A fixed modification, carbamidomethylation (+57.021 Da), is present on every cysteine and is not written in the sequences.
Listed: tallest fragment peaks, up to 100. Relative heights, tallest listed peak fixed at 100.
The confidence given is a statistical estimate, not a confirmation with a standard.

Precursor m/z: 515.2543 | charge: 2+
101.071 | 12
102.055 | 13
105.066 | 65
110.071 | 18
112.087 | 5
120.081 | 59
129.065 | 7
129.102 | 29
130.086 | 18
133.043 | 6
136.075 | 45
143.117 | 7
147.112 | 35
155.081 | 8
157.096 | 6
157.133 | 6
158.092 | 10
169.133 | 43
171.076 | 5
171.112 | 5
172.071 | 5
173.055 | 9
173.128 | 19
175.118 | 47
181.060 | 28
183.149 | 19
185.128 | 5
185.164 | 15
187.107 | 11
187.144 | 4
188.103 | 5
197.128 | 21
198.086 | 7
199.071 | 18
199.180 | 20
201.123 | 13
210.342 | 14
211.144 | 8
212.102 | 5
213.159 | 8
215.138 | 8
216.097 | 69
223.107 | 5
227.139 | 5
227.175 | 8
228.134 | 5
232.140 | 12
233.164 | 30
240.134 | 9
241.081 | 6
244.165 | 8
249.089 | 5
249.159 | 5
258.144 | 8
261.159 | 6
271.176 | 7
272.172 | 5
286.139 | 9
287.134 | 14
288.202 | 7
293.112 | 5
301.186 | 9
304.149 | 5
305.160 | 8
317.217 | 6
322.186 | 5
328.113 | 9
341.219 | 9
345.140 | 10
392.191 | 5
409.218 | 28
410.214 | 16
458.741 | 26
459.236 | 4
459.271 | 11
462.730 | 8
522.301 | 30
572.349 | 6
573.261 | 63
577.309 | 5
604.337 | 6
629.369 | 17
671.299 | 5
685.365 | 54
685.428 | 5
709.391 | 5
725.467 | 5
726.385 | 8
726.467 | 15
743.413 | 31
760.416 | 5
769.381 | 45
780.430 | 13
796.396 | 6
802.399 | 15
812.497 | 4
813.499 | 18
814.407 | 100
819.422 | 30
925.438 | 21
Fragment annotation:
- 175.118: y1 +R
- 322.186: y2 +F
- 409.218: y3 +S
- 522.301: y4 +L
- 685.365: y5 +Y
- 814.407: y6 +E
- 216.097: b2 +SQ
- 345.140: b3 +E
- 158.092: y1-NH3
- 305.160: y2-NH3
- 392.191: y3-NH3
- 796.396: y6-H2O
- 925.438: y7-NH3
- 462.730: y7-H2O²⁺
- 198.086: b2-H2O
- 199.071: b2-NH3
- 328.113: b3-NH3
- 188.103: a2
- 101.071: imm(Q)
- 102.055: imm(E)
- 112.087: imm(R-NH3)
- 120.081: imm(F)
- 136.075: imm(Y)
Plausible peptides:
* SQEYLSFR: high, 99%
Modifications: none
Mass error: +1.3 ppm
Protein match: Maspardin (LOC116305847, A0A6P8J1R6)
Protein positions: 11-18
Observed mass: 1028.494 Da
Order not shown by the fragments: S1-Q2

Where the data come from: The origin of the sample is Actinia fragacea. Sample conditions: material: nematocysts; extract: SDT buffer protein extract, trypsin digest. Protease used: trypsin. Which instrument? Q Exactive HF.